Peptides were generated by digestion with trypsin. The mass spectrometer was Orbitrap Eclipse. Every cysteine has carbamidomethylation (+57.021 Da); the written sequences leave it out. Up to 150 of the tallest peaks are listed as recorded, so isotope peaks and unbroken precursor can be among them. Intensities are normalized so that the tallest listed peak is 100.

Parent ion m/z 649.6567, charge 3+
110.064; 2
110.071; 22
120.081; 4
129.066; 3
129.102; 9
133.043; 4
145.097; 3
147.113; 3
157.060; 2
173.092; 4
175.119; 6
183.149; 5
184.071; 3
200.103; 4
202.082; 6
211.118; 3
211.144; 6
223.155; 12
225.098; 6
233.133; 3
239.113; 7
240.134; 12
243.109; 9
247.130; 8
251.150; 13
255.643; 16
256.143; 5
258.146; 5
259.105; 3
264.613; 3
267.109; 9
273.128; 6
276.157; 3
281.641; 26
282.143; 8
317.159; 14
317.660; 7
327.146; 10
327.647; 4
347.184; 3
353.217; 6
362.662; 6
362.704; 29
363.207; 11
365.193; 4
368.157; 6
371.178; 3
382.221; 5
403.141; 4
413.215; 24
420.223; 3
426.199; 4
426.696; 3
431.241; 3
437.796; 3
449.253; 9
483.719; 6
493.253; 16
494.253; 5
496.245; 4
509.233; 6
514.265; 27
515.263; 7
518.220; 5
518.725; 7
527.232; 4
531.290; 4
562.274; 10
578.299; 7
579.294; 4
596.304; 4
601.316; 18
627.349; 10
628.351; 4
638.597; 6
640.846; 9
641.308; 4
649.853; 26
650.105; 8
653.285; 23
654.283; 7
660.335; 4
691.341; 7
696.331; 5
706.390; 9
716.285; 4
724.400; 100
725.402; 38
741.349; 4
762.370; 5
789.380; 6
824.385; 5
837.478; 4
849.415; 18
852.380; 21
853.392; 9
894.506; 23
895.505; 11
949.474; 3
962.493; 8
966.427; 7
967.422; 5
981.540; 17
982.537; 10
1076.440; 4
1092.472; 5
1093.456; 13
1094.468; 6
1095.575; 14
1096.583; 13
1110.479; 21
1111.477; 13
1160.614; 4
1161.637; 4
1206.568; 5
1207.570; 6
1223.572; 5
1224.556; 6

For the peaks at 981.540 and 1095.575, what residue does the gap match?
Gap 114.035: asparagine (N), residue mass 114.043.

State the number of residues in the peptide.
The peptide is 17 residues long.

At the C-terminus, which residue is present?
Residue: lysine (K).

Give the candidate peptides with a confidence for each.
HINQCAQNSGLPLTHEK (prob. 99%)

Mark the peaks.
| m/z | ion |
|---|---|
| 110.07 | Imm-H |
| 129.10 | y1-H2O |
| 133.04 | Imm-C(cam) |
| 147.11 | y1 |
| 183.15 | int(LP-CO) |
| 184.07 | int(NS-H2O) |
| 200.10 | int(AQ) |
| 202.08 | int(NS) |
| 211.12 | int(TH-CO) |
| 211.14 | int(LP) |
| 223.16 | a2 |
| 239.11 | int(TH) |
| 243.11 | int(NQ) |
| 247.13 | b4^2 |
| 251.15 | b2 |
| 258.15 | y2-H2O |
| 259.11 | int(NSG) |
| 267.11 | int(HE) |
| 276.16 | y2 |
| 327.15 | b5^2 |
| 327.65 | b5^2 13C |
| 347.18 | b3-H2O |
| 362.66 | b6^2 |
| 362.70 | y6^2 |
| 363.21 | y6^2 13C |
| 365.19 | b3 |
| 368.16 | int(THE) |
| 403.14 | int(NQC) |
| 413.22 | y3 |
| 449.25 | int(PLTH) |
| 483.72 | b8^2 |
| 493.25 | b4 |
| 494.25 | b4 13C |
| 514.27 | y4 |
| 518.22 | b9-H2O^2 |
| 518.73 | b9-NH3^2 |
| 527.23 | b9^2 |
| 578.30 | int(PLTHE) |
| 627.35 | y5 |
| 628.35 | y5 13C |
| 653.29 | b5 |
| 654.28 | b5 13C |
| 706.39 | y6-H2O |
| 724.40 | y6 |
| 725.40 | y6 13C |
| 824.39 | a7 |
| 837.48 | y7 |
| 852.38 | b7 |
| 894.51 | y8 |
| 895.51 | y8 13C |
| 966.43 | b8 |
| 967.42 | b8 13C |
| 981.54 | y9 |
| 982.54 | y9 13C |
| 1092.47 | b10-H2O |
| 1093.46 | b10-NH3 |
| 1094.47 | b10-NH3 13C |
| 1095.58 | y10 |
| 1096.58 | y10 13C |
| 1110.48 | b10 |
| 1111.48 | b10 13C |
| 1223.57 | b11 |

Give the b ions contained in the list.
b2, b3, b4, b5, b6, b7, b8, b9, b10 and b11.